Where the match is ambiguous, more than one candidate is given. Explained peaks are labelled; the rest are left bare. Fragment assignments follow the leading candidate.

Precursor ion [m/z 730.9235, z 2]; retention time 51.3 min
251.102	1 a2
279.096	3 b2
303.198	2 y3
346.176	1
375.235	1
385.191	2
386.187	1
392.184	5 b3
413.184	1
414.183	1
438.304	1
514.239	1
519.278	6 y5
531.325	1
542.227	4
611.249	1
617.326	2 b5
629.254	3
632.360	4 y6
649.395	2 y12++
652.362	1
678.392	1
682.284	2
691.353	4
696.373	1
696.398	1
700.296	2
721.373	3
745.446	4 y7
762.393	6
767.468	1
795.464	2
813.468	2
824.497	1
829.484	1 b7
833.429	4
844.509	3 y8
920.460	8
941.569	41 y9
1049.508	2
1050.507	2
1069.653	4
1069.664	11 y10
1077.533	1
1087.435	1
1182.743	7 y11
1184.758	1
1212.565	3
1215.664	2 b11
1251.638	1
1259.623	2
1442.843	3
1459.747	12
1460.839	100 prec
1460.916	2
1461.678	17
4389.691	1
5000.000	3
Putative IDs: {"YDIKPVLISEGVK": "99%"}
Modifications: none; Chemical formula: C68H113N15O20; Monoisotopic mass: 1459.8286 Da; Precursor error: +2.6 ppm; Explained intensity: 63%; Bonds covered: 10 of 12; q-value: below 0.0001; Observed mass: 1459.832 Da; Residues whose order the peaks leave open: S9-E10, V12-K13

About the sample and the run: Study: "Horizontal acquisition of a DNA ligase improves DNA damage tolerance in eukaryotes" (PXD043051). The sample was sourced from Adineta vaga. The sample: material: whole animal soluble protein extract. The sample was digested using trypsin. The instrument was timsTOF Pro.